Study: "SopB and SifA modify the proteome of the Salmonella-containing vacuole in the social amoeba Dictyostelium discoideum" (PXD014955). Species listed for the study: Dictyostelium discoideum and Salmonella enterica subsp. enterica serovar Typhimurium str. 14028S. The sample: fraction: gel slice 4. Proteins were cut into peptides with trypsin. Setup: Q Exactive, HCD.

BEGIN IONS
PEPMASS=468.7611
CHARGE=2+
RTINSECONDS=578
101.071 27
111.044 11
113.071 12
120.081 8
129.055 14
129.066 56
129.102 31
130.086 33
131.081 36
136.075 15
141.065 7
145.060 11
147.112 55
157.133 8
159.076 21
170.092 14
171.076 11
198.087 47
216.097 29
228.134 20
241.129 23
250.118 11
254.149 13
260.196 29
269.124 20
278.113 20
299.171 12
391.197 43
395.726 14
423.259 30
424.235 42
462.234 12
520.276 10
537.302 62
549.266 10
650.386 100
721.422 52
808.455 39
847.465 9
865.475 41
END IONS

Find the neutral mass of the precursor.
Take the m/z, subtract 1.00728, multiply what remains by 2, and you get 935.508 Da.

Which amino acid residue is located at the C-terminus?
That is lysine (K).

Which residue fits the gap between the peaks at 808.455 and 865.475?
Observed difference: 57.020. Matching residue: glycine (G). Residue mass: 57.021.

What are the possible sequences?
AGSALNYIK
Assignment confidence: secure, 99%
Alternatives: nothing close

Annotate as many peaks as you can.
a2+ (101.071), b2+ (129.066), y1-H2O+ (129.102), y1-NH3+ (130.086), internal-SA-CO (131.081), imm(Y) (136.075), internal-SA-H2O (141.065), internal-GS (145.060), y1+ (147.112), internal-SA (159.076), b3-H2O+ (198.087), b3+ (216.097), internal-LN (228.134), internal-NY-CO (250.118), y2+ (260.196), b4-H2O+ (269.124), internal-NY (278.113), internal-ALN (299.171), internal-LNY (391.197), y7-H2O++ (395.726), y3+ (423.259), y8-H2O++ (424.235), internal-ALNY (462.234), y4-NH3+ (520.276), y4+ (537.302), y5+ (650.386), y6+ (721.422), y7+ (808.455), y8-H2O+ (847.465), y8+ (865.475)

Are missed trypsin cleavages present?
No.

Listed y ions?
y1, y2, y3, y4, y5, y6, y7 and y8.

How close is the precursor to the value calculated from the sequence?
The theoretical m/z is 468.7611, which gives an error of 0.0 ppm.